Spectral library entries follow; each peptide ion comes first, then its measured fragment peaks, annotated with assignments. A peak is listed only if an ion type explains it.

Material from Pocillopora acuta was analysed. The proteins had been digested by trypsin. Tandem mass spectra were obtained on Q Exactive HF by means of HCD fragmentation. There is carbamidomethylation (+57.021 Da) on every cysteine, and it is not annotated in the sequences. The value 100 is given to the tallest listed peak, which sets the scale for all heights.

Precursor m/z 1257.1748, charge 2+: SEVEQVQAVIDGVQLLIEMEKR
175.119 15 y1
185.164 12 internal-VI-CO
213.160 12 internal-VI
217.082 22 b2
303.215 15 y2
316.153 22 b3
357.177 20 internal-VEQ
445.193 20 b4
563.300 17 y4
573.249 31 b5
654.308 18 b6-H2O
672.321 34 b6
692.341 26 y5
800.376 14 b7
805.429 24 y6
871.415 35 b8
918.525 16 y7
970.487 25 b9
1031.597 17 y8
1159.657 33 y9
1248.650 15 prec-NH3++
1315.745 80 y11
1430.768 66 y12
1543.855 100 y13
1642.917 62 y14
1713.959 65 y15
1825.003 25 y16-NH3
1842.033 57 y16
1941.082 23 y17
Chance of being right: 90%

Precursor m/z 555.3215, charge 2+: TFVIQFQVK
84.045 4 immonium Q-NH3
84.081 3 immonium K-NH3
86.097 18 immonium L/I
101.071 10 immonium Q
120.081 16 immonium F
129.102 6 y1-H2O
130.086 3 y1-NH3
147.113 5 y1
185.164 8 internal-VI-CO
213.159 4 internal-VI
219.149 3 internal-FV-CO
221.128 100 a2
231.112 2 b2-H2O
242.150 6 internal-IQ
246.181 4 y2
247.145 2 internal-FV
249.123 55 b2
276.134 7 internal-QF
341.217 6 internal-VIQ
348.191 10 b3
356.229 3 y3-H2O
357.211 3 y3-NH3
374.240 5 y3
389.217 2 internal-IQF
404.193 6 internal-QFQ
488.286 2 internal-FVIQ
503.258 2 internal-QFQV
517.273 3 internal-IQFQ
521.307 14 y4
632.340 7 y5-NH3
649.366 17 y5
762.450 28 y6
844.491 1 y7-NH3
861.518 29 y7
Chance of being right: 99%

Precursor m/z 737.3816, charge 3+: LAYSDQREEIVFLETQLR
157.134 46 a2
175.119 100 y1
185.128 44 b2
517.315 36 y4
646.353 80 y5
759.439 58 y6
830.953 45 y13++
906.503 91 y7
931.987 41 y15++
1005.578 38 y8
1013.517 95 y16++
1049.033 35 y17++
1092.502 61 b9
1205.584 48 b10
Chance of being right: 90%

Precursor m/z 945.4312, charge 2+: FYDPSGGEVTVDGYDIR
136.076 85 immonium Y
175.119 47 y1
185.092 32 internal-PS
201.124 25 internal-VT
213.087 21 internal-DP
283.143 71 a2
288.203 100 y2
311.139 21 b2
426.162 29 b3
428.178 28 internal-PSGGE
527.246 19 internal-PSGGEV
623.316 66 y5
732.852 53 y14++
738.345 46 y6
837.415 33 y7
938.457 87 y8
1037.529 58 y9
1166.572 24 y10
1223.586 40 y11
1280.613 54 y12
1367.634 42 y13
1464.701 72 y14
1579.743 22 y15
Chance of being right: 99%